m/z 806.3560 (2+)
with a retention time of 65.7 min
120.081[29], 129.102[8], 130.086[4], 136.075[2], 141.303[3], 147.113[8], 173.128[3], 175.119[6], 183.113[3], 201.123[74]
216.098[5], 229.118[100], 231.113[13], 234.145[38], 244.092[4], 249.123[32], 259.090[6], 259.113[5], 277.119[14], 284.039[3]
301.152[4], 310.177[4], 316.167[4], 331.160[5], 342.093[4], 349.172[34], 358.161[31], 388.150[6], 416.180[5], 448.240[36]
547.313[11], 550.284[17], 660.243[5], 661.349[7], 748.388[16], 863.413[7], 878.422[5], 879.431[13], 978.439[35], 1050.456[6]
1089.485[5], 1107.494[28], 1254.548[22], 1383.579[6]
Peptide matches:
  VEEFEDDSNVVDSK (confidence 99%)
Modified residues: none | Chemical formula: C67H102N16O30 | Error: +1.7 ppm | Explained intensity: 79% | Protein match: PGR5-like protein 1A, chloroplastic (LOC100784314, I1MUS7) | Location: 72-85 | Measured neutral mass: 1610.697 Da
Fragment annotation: 120.081 is imm(F), 129.102 is y1-H2O, 130.086 is y1-NH3, 147.113 is y1, 201.123 is a2, 229.118 is b2, 234.145 is y2, 249.123 is internal EF-CO, 259.090 is internal EE, 277.119 is internal EF, 301.152 is internal SNV, 331.160 is y3-H2O, 349.172 is y3, 358.161 is b3, 416.180 is internal DSNV, 448.240 is y4, 547.313 is y5, 661.349 is y6, 748.388 is y7, 863.413 is y8, 978.439 is y9, 1254.548 is y11, 1383.579 is y12

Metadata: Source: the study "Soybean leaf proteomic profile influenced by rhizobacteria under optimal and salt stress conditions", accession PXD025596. Species: Glycine max. Experimental condition: material: leaf; setting: growth chamber, vermiculite; time: 28 days after planting. Digested with trypsin. The measurements were made on Q Exactive HF.